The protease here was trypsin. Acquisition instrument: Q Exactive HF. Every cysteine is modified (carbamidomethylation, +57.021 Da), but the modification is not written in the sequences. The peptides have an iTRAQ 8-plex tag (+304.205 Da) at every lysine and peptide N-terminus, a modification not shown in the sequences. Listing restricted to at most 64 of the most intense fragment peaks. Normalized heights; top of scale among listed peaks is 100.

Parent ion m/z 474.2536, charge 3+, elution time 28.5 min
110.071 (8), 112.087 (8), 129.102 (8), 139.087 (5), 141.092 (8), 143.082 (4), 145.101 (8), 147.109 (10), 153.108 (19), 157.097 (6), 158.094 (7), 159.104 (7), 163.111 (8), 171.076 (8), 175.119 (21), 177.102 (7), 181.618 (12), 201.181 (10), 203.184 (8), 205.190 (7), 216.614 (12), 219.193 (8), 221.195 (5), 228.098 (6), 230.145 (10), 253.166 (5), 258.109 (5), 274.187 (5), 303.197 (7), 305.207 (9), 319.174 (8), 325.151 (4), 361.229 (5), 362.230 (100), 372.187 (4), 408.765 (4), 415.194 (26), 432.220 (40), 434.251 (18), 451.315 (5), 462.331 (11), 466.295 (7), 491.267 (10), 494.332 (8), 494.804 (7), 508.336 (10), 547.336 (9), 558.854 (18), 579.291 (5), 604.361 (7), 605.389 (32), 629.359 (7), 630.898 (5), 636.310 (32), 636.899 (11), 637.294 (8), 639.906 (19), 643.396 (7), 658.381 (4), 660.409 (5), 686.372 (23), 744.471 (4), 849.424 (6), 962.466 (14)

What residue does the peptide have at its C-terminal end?
Arginine (R).

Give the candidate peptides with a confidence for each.
GPP[Oxidation]GGVGFP[Oxidation]GSR, probable

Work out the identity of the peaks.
[(112.087, "imm(R-NH3)"), (129.102, "int(GV-CO)"), (143.082, "int(P[Oxidation]G-CO)"), (157.097, "int(GV)"), (158.094, "y1-NH3"), (171.076, "int(P[Oxidation]G)"), (175.119, "y1"), (216.614, "y4 2+"), (228.098, "int(P[Oxidation]GG)"), (258.109, "int(P[Oxidation]GS)"), (319.174, "y3"), (325.151, "int(PP[Oxidation]GG)"), (362.230, "b1"), (415.194, "y4-NH3"), (432.220, "y4"), (579.291, "y5"), (629.359, "b4"), (636.310, "y6"), (658.381, "a5"), (686.372, "b5"), (849.424, "y9"), (962.466, "y10")]

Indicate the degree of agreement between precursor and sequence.
-1.7 ppm, based on a calculated m/z of 474.2544.

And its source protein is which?
Collagen IV NC1 domain-containing protein (A0A8C2NXH1), residues 586 to 597.

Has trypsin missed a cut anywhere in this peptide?
No missed cleavages.